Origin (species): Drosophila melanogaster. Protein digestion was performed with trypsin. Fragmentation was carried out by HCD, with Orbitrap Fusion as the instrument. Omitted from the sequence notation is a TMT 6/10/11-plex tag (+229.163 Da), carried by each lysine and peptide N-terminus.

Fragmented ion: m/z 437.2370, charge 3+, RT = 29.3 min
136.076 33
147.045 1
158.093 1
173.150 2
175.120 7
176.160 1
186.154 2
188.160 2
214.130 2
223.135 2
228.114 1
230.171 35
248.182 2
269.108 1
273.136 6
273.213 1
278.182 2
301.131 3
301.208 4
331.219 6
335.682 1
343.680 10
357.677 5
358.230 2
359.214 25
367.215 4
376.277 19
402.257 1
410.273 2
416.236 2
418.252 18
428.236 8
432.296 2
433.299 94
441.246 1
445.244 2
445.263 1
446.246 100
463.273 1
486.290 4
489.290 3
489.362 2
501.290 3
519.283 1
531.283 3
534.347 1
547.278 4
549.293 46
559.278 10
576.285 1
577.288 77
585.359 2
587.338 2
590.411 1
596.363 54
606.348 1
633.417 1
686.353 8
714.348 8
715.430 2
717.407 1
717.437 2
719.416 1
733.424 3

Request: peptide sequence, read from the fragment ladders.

The precursor is at m/z 437.2370, its charge is 3+, and its neutral mass is 1308.689 Da.

y series, C-terminal end first, starting from the mass of water plus a proton (19.018):
y1 376.277: +357.259 = K(+229.16)
y2 433.299: +57.022 = G
y3 596.363: +163.064 = Y
y4 733.424: +137.061 = H
From the final y ion to the whole peptide (MH+): 576.27 = an unresolved gap

The b ions, taken from the N-terminus, build up from a proton (1.007):
b1 359.214: +358.207 = E with the terminal +229.16
b2 446.246: +87.032 = S
b3 577.288: +131.042 = M
b4 714.348: +137.060 = H
Gap between the last b ion and the whole peptide (MH+, less water): 577.34 = an unresolved gap

ESMHYGK is the matched peptide, and its calculated mass is 1308.690 Da.

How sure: 99%
Matched peaks:
446.246  b2+
433.299  y2+
577.288  b3+
596.363  y3+
549.293  a3+
230.171  intact tag
136.076  imm. Y
359.214  b1+
376.277  y1+
418.252  a2+
559.278  b3-H2O+
686.353  a4+
428.236  b2-H2O+
714.348  b4+
331.219  a1+
273.136  int(HY-CO)
357.677  b4++
367.215  y4++
301.131  int(HY)
733.424  y4+
269.108  int(MH)